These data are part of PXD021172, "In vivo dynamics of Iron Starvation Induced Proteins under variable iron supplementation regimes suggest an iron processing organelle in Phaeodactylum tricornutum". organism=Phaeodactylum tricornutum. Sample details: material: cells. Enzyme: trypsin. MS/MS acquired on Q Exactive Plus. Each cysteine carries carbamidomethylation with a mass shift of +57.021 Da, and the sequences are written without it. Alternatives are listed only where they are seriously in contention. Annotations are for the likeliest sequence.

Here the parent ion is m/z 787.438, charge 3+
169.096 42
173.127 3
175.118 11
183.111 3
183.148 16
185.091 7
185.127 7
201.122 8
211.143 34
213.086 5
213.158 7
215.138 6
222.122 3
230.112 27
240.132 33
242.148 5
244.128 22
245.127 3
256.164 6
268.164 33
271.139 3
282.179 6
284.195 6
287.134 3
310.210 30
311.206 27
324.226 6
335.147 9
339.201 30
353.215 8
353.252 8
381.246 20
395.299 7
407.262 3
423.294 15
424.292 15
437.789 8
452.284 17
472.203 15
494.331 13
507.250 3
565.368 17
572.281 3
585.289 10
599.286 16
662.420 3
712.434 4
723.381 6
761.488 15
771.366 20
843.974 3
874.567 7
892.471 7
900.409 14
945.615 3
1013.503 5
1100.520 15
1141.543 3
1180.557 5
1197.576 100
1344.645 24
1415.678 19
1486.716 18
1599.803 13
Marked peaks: y1 at 175.118; y2 at 335.147; y3 at 472.203; y4 at 585.289; y5 at 771.366; y6 at 900.409; y7²⁺ at 507.250; y8 at 1100.520; y9 at 1197.576; y9²⁺ at 599.286; y10 at 1344.645; y11 at 1415.678; y12 at 1486.716; y13 at 1599.803; b2 at 169.096; b3 at 240.132; b4 at 339.201; b5 at 452.284; b7 at 662.420; b8 at 761.488; b9 at 874.567; b10 at 945.615; y9-NH3 at 1180.557; b3-H2O at 222.122; a4 at 311.206; a5 at 424.292; internal SI-CO at 173.127; internal SI-H2O at 183.111; internal LP-CO at 183.148; internal PS at 185.091; internal LA at 185.127; internal SI at 201.122; internal LP at 211.143; internal VL at 213.158; internal FP at 245.127; internal LAA at 256.164; internal PAV at 268.164; internal AVL at 284.195; internal VLP at 310.210; internal LPL at 324.226; internal PAVL at 381.246; internal VLPL at 423.294; internal PLVLA at 494.331; internal PLVLAA at 565.368
Possible peptides:
* APAVLPLVLAAFPSIEWIHCR - secure, 99%
Monoisotopic mass: 2359.2875 Da; Matched intensity: 84%; Bonds covered: 18 of 20; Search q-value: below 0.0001; Protein: 2-hydroxyacid dehydrogenase (PHATRDRAFT_48946, B7G8Z0); Residues: 142-162; Organism: Phaeodactylum tricornutum; Observed mass: 2359.292 Da; Order taken from the database: A1-P2, P6-L7